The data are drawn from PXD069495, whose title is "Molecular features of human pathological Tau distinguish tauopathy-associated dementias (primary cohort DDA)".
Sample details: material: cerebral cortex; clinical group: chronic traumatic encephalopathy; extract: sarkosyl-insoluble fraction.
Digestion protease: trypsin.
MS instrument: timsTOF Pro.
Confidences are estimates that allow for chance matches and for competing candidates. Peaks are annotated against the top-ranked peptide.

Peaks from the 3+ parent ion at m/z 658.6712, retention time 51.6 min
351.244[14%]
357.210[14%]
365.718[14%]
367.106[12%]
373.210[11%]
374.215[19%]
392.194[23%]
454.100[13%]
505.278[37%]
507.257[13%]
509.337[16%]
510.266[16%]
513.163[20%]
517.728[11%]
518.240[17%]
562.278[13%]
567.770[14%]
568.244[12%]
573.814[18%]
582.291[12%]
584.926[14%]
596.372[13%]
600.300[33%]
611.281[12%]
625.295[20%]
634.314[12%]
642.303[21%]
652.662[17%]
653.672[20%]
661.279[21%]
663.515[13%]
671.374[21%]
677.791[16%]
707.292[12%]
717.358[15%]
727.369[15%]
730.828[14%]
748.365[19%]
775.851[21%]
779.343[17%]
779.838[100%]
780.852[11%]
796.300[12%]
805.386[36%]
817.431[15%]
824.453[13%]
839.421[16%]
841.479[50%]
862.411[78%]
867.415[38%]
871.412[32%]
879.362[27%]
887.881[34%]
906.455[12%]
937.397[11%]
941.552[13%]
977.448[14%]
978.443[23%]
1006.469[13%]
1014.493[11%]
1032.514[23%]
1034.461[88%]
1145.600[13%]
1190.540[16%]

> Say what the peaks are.
392.194 → y4
505.278 → y5 +L
634.314 → y6 +E
748.365 → y7 +N
805.386 → y8 +G
862.411 → y9 +G
977.448 → y10 +D
1034.461 → y11 +G
517.728 → y11^2
1190.540 → y13 +GV
509.337 → b5
596.372 → b6 +S
841.479 → b9 +STG
824.453 → b9-NH3
652.662 → precursor-H2O^3

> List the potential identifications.
* KIPGISSTGVGDGGNELGMGK	very strong, 99%